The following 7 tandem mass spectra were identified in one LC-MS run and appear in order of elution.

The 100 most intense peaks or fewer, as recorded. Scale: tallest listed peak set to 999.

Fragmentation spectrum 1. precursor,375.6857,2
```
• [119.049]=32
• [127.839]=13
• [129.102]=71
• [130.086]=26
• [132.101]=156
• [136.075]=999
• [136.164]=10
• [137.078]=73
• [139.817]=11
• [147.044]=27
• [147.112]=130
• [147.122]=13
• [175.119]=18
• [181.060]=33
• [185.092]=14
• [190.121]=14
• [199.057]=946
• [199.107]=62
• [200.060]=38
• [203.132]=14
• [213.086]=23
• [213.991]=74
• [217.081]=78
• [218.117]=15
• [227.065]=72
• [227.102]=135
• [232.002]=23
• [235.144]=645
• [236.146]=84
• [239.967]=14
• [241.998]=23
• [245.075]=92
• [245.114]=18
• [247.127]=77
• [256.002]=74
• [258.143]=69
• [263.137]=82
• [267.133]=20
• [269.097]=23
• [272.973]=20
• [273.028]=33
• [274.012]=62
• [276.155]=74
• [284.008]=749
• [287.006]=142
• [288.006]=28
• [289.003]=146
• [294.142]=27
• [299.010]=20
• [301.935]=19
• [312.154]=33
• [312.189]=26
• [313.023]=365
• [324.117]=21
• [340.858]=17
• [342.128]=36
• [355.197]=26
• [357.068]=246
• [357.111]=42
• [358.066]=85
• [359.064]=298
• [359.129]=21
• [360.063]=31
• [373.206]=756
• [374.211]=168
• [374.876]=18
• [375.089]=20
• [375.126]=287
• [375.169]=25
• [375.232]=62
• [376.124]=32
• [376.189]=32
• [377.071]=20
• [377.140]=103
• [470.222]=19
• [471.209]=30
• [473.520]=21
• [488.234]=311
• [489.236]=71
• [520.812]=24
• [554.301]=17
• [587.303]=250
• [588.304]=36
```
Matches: {"YVDPEK": "99%"}
Protein's organism: Homo sapiens
Precursor neutral mass: 749.357 Da
Assignments:
y1 147.112
y2 276.155
y3 373.206
y4 488.234
y5 587.303
b2 263.137
y1-H2O 129.102
y1-NH3 130.086
y2-H2O 258.143
y3-H2O 355.197
y4-H2O 470.222
y4-NH3 471.209
a2 235.144
internal DP-CO 185.092
internal PE-CO 199.107
internal DP 213.086
internal PE 227.102
internal VDP 312.154
internal DPE-H2O 324.117
internal DPE 342.128
imm. Y 136.075
imm. Y isotope 137.078
a2 isotope 236.146
y3 isotope 374.211
y4 isotope 489.236
y5 isotope 588.304

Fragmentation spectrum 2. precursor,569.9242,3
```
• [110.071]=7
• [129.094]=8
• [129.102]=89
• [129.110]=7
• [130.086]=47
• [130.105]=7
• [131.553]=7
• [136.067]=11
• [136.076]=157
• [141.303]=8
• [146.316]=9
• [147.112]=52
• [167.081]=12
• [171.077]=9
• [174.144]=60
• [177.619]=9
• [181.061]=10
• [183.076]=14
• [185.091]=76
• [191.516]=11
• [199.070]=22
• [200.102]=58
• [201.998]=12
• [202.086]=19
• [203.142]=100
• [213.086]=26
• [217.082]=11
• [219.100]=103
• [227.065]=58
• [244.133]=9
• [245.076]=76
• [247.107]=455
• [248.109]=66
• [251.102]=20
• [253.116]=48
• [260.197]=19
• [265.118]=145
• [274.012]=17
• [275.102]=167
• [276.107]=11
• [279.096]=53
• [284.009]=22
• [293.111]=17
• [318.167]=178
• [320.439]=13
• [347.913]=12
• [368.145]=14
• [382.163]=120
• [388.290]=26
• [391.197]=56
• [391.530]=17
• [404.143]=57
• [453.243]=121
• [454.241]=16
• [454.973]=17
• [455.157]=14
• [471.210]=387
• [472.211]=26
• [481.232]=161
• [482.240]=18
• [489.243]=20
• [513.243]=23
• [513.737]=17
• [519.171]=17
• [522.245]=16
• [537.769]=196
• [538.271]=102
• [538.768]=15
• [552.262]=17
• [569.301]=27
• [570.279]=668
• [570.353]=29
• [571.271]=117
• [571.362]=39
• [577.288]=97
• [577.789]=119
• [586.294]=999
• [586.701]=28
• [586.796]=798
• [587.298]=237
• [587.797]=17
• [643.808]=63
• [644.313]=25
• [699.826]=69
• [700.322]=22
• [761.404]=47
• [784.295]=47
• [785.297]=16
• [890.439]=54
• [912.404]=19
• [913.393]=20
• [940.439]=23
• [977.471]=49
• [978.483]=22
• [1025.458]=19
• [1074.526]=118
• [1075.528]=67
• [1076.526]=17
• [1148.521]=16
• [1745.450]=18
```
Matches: {"EYEDPPSEEEDKIK": "99%"}
Protein's organism: Homo sapiens
Precursor neutral mass: 1706.751 Da
Assignments:
y1 147.112
y2 260.197
y3 388.290
y6 761.404
y7 890.439
y8 977.471
y8(2+) 489.243
y9 1074.526
y9(2+) 537.769
y10(2+) 586.294
y11(2+) 643.808
b2 293.111
y1-H2O 129.102
y1-NH3 130.086
y10-H2O(2+) 577.288
y10-NH3(2+) 577.789
y12-NH3(2+) 699.826
b2-H2O 275.102
b3-H2O 404.143
b4-H2O 519.171
a2 265.118
internal PS-H2O 167.081
internal PS 185.091
internal SE-H2O 199.070
internal DP 213.086
internal SE 217.082
internal ED-H2O 227.065
internal ED 245.076
imm. Y 136.076
y1-H2O isotope 130.105
b2-H2O isotope 276.107
y9(2+) isotope 538.271
y9(2+) 2nd isotope 538.768
y10(2+) isotope 586.796
y10(2+) 2nd isotope 587.298
y10(2+) 3rd isotope 587.797
y11(2+) isotope 644.313
y12-NH3(2+) isotope 700.322
y9 isotope 1075.528
y9 2nd isotope 1076.526

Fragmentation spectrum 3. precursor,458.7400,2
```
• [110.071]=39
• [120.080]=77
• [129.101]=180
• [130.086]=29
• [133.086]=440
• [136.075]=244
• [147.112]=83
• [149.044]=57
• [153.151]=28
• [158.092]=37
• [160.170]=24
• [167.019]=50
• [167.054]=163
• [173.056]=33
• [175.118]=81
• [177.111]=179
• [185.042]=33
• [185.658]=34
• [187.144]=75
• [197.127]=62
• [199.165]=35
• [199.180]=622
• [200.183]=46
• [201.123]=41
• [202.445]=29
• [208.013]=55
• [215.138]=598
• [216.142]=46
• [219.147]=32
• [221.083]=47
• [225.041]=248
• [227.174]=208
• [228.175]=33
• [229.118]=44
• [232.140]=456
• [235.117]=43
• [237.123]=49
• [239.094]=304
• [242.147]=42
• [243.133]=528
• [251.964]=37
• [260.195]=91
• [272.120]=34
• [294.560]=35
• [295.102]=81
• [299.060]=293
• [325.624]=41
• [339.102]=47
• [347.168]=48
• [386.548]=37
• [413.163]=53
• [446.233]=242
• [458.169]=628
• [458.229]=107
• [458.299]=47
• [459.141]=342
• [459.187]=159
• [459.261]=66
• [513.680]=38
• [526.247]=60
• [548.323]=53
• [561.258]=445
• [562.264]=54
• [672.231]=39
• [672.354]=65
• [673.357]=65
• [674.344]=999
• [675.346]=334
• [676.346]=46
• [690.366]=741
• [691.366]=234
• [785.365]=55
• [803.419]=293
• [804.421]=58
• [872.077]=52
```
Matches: {"LQ[Deamidated]IDVDGR": "99%"}
Protein's organism: Homo sapiens
Precursor neutral mass: 915.465 Da
Assignments:
y1 175.118
y2 232.140
y3 347.168
y4 446.233
y5 561.258
y6 674.344
b2 243.133
y1-NH3 158.092
a2 215.138
a2 isotope 216.142
y5 isotope 562.264
y6 isotope 675.346
y6 2nd isotope 676.346

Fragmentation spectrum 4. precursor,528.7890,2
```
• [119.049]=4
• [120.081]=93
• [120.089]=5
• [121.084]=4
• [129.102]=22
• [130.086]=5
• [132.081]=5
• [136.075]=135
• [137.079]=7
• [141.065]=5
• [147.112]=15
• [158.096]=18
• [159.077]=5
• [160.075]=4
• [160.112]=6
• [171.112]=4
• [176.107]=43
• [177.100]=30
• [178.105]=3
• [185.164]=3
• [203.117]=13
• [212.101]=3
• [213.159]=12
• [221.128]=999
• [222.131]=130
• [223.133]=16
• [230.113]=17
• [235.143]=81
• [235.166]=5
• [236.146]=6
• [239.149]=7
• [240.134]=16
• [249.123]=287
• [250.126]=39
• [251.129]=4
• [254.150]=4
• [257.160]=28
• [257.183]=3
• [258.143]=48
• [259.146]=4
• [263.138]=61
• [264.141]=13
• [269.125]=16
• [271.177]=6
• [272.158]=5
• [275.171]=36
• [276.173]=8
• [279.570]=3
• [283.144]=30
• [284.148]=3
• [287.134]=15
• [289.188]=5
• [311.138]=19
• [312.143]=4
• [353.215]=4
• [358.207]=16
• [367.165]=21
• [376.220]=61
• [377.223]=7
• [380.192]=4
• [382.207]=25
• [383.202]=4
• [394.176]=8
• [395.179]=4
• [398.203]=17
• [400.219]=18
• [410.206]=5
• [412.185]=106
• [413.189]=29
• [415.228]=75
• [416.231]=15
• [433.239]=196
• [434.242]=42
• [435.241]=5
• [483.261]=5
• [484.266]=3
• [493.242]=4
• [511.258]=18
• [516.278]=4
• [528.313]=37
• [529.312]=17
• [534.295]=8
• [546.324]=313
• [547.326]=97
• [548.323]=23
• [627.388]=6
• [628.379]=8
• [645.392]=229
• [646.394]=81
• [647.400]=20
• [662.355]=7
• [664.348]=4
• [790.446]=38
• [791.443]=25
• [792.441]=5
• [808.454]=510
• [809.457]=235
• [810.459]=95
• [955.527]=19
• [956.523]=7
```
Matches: {"TFYVIGTQK": "99%"}
Protein's organism: Homo sapiens
Precursor neutral mass: 1055.563 Da
Assignments:
y1 147.112
y2 275.171
y3 376.220
y4 433.239
y5 546.324
y6 645.392
y7 808.454
y8 955.527
b2 249.123
b3 412.185
b4 511.258
y1-H2O 129.102
y1-NH3 130.086
y2-H2O 257.160
y2-NH3 258.143
y3-H2O 358.207
y4-H2O 415.228
y6-H2O 627.388
y7-H2O 790.446
b3-H2O 394.176
b4-H2O 493.242
a2 221.128
a4 483.261
internal GT-H2O 141.065
internal GT 159.077
internal IG 171.112
internal VI-CO 185.164
internal TQ-H2O 212.101
internal VI 213.159
internal TQ 230.113
internal YV-CO 235.143
internal IGT-H2O 254.150
internal YV 263.138
internal GTQ-H2O 269.125
internal IGT 272.158
internal FY-CO 283.144
internal GTQ 287.134
internal FY 311.138
internal IGTQ 400.219
internal FYV 410.206
imm. F 120.081
imm. Y 136.075
imm. F isotope 121.084
imm. Y isotope 137.079
a2 isotope 222.131
a2 2nd isotope 223.133
internal YV-CO isotope 236.146
b2 isotope 250.126
b2 2nd isotope 251.129
y2-NH3 isotope 259.146
internal YV isotope 264.141
y2 isotope 276.173
internal FY-CO isotope 284.148
internal FY isotope 312.143
y3 isotope 377.223
b3-H2O isotope 395.179
b3 isotope 413.189
y4-H2O isotope 416.231
y4 isotope 434.242
y4 2nd isotope 435.241
a4 isotope 484.266
y5 isotope 547.326
y6 isotope 646.394
y6 2nd isotope 647.400
y7-H2O isotope 791.443
y7-H2O 2nd isotope 792.441
y7 isotope 809.457
y7 2nd isotope 810.459
y8 isotope 956.523

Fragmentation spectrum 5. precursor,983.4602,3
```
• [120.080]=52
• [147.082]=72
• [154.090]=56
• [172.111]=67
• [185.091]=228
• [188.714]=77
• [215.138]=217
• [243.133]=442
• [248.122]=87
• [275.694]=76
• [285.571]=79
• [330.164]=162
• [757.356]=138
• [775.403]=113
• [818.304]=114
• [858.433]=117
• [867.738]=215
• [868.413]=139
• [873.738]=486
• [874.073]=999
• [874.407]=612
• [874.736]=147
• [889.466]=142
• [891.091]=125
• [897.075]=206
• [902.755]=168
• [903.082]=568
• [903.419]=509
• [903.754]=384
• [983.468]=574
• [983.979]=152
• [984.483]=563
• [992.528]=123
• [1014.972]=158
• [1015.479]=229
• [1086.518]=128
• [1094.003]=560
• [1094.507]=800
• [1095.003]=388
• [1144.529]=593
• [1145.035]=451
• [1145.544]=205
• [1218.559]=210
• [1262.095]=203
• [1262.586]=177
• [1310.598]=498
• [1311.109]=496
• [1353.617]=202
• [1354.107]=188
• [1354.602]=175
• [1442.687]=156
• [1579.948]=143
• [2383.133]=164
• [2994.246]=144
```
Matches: {"LESPSFTGTGDTEIAHATEDLENNGSKK": "90%"}
Protein's organism: Homo sapiens
Precursor neutral mass: 2947.359 Da
Assignments:
y8 889.466
y13 1442.687
y14(2+) 757.356
y19(2+) 1014.972
y21(2+) 1094.003
y22(2+) 1144.529
y25(3+) 873.738
y26(2+) 1353.617
y26(3+) 902.755
b2 243.133
b3 330.164
a2 215.138
imm. F 120.080
y25(3+) isotope 874.073
y25(3+) 2nd isotope 874.407
y25(3+) 3rd isotope 874.736
y19(2+) isotope 1015.479
y21(2+) isotope 1094.507
y21(2+) 2nd isotope 1095.003
y22(2+) isotope 1145.035
y22(2+) 2nd isotope 1145.544

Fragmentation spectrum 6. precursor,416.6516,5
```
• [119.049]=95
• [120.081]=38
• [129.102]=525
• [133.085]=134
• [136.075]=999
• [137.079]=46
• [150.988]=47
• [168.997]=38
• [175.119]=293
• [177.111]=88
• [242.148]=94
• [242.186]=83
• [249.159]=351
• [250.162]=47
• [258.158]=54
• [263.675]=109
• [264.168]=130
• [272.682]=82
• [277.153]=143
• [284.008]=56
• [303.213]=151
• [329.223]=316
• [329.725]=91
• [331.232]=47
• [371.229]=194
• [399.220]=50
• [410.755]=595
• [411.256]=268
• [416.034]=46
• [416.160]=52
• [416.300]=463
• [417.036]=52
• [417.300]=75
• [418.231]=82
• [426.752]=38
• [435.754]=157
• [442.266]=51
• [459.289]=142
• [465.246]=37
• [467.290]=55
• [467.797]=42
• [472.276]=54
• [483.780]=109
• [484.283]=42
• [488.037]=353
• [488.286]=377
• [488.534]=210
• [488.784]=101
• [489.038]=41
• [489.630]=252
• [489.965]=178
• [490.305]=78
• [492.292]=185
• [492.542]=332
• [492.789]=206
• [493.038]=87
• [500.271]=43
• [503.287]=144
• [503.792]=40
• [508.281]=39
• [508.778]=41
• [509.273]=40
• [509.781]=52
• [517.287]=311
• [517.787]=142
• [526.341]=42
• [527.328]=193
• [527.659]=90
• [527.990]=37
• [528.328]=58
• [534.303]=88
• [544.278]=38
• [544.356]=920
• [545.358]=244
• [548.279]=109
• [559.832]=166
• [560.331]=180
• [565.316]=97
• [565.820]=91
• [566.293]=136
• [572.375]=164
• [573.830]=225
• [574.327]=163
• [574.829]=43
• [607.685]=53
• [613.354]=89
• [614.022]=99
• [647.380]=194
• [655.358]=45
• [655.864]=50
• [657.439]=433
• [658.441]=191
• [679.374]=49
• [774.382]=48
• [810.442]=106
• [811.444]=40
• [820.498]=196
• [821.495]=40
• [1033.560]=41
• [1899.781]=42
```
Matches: {"IKEELTRYLLYLQIKR": "99%"}
Protein's organism: Homo sapiens
Precursor neutral mass: 2078.222 Da
Assignments:
y1 175.119
y2 303.213
y4 544.356
y4(2+) 272.682
y5 657.439
y5(2+) 329.223
y6 820.498
y6(2+) 410.755
y7(2+) 467.290
y11(3+) 489.630
y12(3+) 527.328
b2 242.186
b3 371.229
b4 500.271
b5 613.354
b7(2+) 435.754
b8 1033.560
b8(2+) 517.287
b9(2+) 573.830
y4-NH3(2+) 264.168
b3-H2O(2+) 177.111
b7-H2O(2+) 426.752
b8-H2O(2+) 508.281
b8-NH3(2+) 508.778
b9-NH3(2+) 565.316
a4 472.276
internal LQ 242.148
internal YL-CO 249.159
internal TR 258.158
internal YL 277.153
internal LTRY 534.303
imm. Y 136.075
imm. Y isotope 137.079
internal YL-CO isotope 250.162
y5(2+) isotope 329.725
y6(2+) isotope 411.256
y11(3+) isotope 489.965
b8(2+) isotope 517.787
y12(3+) isotope 527.659
y12(3+) 2nd isotope 527.990
y12(3+) 3rd isotope 528.328
y4 isotope 545.358
b9-NH3(2+) isotope 565.820
b9(2+) isotope 574.327
b9(2+) 2nd isotope 574.829
y5 isotope 658.441
y6 isotope 821.495

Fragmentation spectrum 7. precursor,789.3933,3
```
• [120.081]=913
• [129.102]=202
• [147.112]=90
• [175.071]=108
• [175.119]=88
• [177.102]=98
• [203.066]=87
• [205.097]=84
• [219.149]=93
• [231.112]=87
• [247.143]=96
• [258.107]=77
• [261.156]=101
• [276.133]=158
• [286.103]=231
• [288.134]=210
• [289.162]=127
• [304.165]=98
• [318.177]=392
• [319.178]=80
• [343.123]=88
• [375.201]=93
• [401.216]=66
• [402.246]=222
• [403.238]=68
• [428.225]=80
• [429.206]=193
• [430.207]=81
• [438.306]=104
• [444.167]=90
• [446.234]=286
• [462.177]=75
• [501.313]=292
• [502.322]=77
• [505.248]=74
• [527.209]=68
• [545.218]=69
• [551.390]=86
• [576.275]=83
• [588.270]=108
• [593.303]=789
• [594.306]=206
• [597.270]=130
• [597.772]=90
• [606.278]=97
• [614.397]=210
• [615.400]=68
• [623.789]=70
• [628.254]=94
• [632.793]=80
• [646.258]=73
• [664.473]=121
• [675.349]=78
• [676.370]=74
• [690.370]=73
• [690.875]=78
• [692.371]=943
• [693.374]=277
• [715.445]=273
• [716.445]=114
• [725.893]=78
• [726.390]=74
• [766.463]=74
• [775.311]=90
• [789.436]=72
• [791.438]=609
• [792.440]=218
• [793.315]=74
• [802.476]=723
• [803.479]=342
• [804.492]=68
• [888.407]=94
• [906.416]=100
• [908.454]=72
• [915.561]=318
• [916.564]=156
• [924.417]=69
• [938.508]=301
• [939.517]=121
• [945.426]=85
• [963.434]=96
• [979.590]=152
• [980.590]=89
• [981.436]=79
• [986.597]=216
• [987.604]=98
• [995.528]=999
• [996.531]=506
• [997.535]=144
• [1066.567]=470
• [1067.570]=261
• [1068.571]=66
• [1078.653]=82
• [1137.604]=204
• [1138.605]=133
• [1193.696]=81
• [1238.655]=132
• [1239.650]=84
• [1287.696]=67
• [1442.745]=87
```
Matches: {"DSTGTTTFLGFTAAGFVVFQGNK": "99%"}
Protein's organism: Homo sapiens
Precursor neutral mass: 2365.158 Da
Assignments:
y1 147.112
y2 261.156
y3 318.177
y4 446.234
y5 593.303
y6 692.371
y7 791.438
y8 938.508
y9 995.528
y10 1066.567
y11 1137.604
y12 1238.655
y14 1442.745
b2 203.066
b5 462.177
y1-H2O 129.102
y4-H2O 428.225
y4-NH3 429.206
y5-NH3 576.275
y6-NH3 675.349
b3-H2O 286.103
b4-H2O 343.123
b5-H2O 444.167
b6-H2O 545.218
b9-H2O 906.416
b10-H2O 963.434
a2 175.071
internal GF-CO 177.102
internal GF 205.097
internal FV-CO 219.149
internal FV 247.143
internal FQ 276.133
internal GFV 304.165
internal VFQ 375.201
imm. F 120.081
y3 isotope 319.178
y4-NH3 isotope 430.207
y5 isotope 594.306
y6 isotope 693.374
y7 isotope 792.440
y8 isotope 939.517
y9 isotope 996.531
y9 2nd isotope 997.535
y10 isotope 1067.570
y10 2nd isotope 1068.571
y11 isotope 1138.605
y12 isotope 1239.650

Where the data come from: This sample is of Homo sapiens origin. The proteins were cleaved with trypsin. Fragmentation was done with HCD.